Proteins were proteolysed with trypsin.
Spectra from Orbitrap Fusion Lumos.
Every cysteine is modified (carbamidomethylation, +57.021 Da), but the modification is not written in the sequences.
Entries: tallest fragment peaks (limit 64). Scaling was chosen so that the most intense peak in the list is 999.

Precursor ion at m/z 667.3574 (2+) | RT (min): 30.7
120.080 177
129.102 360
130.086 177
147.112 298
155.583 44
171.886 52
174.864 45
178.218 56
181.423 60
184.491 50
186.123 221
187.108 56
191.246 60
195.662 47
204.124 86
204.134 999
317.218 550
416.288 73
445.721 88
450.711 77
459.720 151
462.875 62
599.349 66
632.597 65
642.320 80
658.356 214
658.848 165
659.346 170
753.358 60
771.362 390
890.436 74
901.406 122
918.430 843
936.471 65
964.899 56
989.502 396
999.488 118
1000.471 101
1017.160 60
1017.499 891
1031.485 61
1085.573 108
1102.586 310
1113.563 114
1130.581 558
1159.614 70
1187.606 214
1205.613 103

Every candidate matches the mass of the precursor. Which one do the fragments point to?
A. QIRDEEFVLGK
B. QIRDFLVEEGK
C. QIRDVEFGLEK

(A)

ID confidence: 0.99
Identified fragments: 120.080 (Imm-F), 129.102 (y1-H2O), 130.086 (y1-NH3), 147.112 (y1), 186.123 (y2-H2O), 187.108 (y2-NH3), 204.134 (y2), 317.218 (y3), 416.288 (y4), 450.711 (b7-H2O++), 459.720 (b7++), 642.320 (b5), 658.356 (p-H2O++), 658.848 (p-NH3++), 659.346 (p-NH3++ isotope), 753.358 (b6-H2O), 771.362 (b6), 890.436 (a7), 901.406 (b7-NH3), 918.430 (b7), 936.471 (y8), 989.502 (a8), 999.488 (b8-H2O), 1000.471 (b8-NH3), 1017.499 (b8), 1102.586 (a9), 1113.563 (b9-NH3), 1130.581 (b9), 1159.614 (a10), 1187.606 (b10)